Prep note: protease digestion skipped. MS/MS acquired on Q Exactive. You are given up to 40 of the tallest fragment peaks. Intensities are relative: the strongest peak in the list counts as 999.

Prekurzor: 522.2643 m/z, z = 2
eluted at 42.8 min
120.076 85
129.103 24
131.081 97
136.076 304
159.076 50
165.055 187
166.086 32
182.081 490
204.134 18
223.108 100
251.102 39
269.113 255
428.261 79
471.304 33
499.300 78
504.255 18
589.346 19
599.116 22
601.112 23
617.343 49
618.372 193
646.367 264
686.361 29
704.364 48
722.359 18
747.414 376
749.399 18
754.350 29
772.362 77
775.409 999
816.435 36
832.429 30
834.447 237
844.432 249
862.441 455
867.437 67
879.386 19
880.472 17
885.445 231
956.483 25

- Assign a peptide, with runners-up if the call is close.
  SALRAFESY
Confidence: secure, 99%

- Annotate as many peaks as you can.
  775.409 is b7, 182.081 is y1, 862.441 is b8, 747.414 is a7, 136.076 is Imm-Y, 646.367 is b6, 269.113 is y2, 844.432 is b8-H2O, 834.447 is a8, 885.445 is y7, 618.372 is a6, 131.081 is a2, 428.261 is b4, 499.300 is b5, 772.362 is y6, 867.437 is y7-H2O, 159.076 is b2, 251.102 is y2-H2O, 471.304 is a5, 754.350 is y6-H2O, 956.483 is y8, 504.255 is internal-RAFE

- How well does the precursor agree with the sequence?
  Expected m/z 522.2615; deviation +5.4 ppm.

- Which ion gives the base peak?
  m/z 775.409 is assigned as b7, that is, the first 7 residues (SALRAFE), charge 1+.

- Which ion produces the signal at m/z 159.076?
  m/z 159.076 represents b2, namely the first 2 residues (SA), charge 1+.